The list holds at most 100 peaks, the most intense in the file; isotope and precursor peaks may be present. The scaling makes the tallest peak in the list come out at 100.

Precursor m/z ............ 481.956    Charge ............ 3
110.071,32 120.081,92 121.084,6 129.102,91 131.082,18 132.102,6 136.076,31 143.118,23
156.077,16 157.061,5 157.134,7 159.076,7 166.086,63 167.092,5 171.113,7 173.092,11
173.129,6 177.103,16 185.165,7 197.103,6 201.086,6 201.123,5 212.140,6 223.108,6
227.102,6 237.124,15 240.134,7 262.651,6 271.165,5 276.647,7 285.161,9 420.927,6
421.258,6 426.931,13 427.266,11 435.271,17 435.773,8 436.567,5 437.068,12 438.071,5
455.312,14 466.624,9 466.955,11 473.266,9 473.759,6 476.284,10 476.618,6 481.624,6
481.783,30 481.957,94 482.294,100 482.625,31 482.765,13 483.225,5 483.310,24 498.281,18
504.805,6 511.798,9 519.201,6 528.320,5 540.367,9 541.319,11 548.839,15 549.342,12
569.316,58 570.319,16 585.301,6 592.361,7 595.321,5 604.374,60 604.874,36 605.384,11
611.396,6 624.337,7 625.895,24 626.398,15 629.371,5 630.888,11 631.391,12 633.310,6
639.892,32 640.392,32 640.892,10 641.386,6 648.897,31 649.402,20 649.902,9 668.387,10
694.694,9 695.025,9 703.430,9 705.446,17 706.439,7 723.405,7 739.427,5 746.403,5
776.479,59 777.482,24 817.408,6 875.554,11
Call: GRVGQAVALRAKAF
Certainty: 99%
Molecular formula: C64H110N22O16
Theoretical neutral mass: 1442.8470 Da
Intensity explained: 54%
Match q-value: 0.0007
Taxon: Homo sapiens
Residues the ladder does not order: G1-Q5, A11-K12
Assignments: 166.086 (y1); 237.124 (y2); 592.361 (y5); 705.446 (y6); 776.479 (y7); 875.554 (y8); 498.281 (b5); 569.316 (b6); 285.161 (b6++); 668.387 (b7); 739.427 (b8); 504.805 (b10++); 604.374 (b12++); 639.892 (b13++); 197.103 (b2-NH3); 177.103 (b4-NH3++); 276.647 (b6-NH3++); 630.888 (b13-H2O++); 541.319 (a6); 640.392 (a7); 476.284 (precursor-NH3+++); 481.957 (precursor+++); 143.118 (internal AV-CO); 171.113 (internal AV); 120.081 (immonium F); 121.084 (immonium F M+1); 476.618 (precursor-NH3+++ M+1); 482.294 (precursor+++ M+1); 482.625 (precursor+++ M+2); 570.319 (b6 M+1); 604.874 (b12++ M+1); 631.391 (b13-H2O++ M+1); 777.482 (y7 M+1)

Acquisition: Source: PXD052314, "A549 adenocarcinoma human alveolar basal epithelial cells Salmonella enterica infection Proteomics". The study covers Escherichia coli and Homo sapiens. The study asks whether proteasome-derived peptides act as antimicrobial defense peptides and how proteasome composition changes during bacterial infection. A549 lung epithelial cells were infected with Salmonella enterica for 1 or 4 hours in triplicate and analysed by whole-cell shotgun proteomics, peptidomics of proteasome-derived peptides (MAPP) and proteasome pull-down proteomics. Experimental condition: strain: A549; material: cells. The spectra come from peptides that were not subjected to protease digestion. The instrument in this experiment was Orbitrap Exploris 480; ions were fragmented by HCD.